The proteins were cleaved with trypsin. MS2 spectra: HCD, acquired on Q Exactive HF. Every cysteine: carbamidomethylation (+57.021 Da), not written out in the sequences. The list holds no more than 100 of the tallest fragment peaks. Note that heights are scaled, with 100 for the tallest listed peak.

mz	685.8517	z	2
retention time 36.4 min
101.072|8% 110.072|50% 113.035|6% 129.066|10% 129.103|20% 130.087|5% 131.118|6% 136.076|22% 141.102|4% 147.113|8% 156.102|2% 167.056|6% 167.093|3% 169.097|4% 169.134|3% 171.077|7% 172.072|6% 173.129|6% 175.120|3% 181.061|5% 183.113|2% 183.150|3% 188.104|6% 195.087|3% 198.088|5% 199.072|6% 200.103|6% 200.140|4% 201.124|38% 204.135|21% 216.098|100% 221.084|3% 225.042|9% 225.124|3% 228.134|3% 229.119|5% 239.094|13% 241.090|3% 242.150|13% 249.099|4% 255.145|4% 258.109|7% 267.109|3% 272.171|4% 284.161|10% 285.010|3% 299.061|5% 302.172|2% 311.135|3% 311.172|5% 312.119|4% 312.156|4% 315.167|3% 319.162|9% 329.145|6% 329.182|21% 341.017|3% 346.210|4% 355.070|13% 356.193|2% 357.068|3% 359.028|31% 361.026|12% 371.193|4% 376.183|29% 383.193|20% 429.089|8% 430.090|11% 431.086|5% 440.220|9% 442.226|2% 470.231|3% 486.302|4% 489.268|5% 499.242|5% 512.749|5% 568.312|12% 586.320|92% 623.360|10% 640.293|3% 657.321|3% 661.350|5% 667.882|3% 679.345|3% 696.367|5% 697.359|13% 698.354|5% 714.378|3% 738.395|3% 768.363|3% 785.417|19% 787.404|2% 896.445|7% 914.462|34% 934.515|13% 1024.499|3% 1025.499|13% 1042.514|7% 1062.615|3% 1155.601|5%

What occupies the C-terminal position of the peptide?
It is lysine (K).

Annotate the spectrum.
147.113 is y1, 204.135 is y2, 319.162 is y3, 376.183 is y4, 489.268 is y5, 586.320 is y6, 714.378 is y7, 785.417 is y8, 914.462 is y9, 1042.514 is y10, 1155.601 is y11, 216.098 is b2, 329.182 is b3, 657.321 is b6, 129.103 is y1-H2O, 130.087 is y1-NH3, 896.445 is y9-H2O, 1024.499 is y10-H2O, 1025.499 is y10-NH3, 198.088 is b2-H2O, 199.072 is b2-NH3, 311.172 is b3-H2O, 312.156 is b3-NH3, 640.293 is b6-NH3, 188.104 is a2, 200.103 is internal-AQ, 200.140 is internal-NL-CO, 228.134 is internal-NL, 242.150 is internal-LQ, 258.109 is internal-QE, 311.135 is internal-QEA-H2O, 329.145 is internal-QEA, 356.193 is internal-NLQ, 371.193 is internal-LQE, 383.193 is internal-PLGN[+0.9840], 101.072 is Imm-Q

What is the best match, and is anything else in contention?
TNLQEAQPLGN[+0.9840]GK (confidence 99%)

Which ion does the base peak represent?
The m/z 216.098 peak is b2, meaning the first 2 residues (TN), charge 1+.

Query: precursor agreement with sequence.
Theory gives m/z 685.8492; the error is then +3.7 ppm.

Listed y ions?
y1, y2, y3, y4, y5, y6, y7, y8, y9, y10 and y11.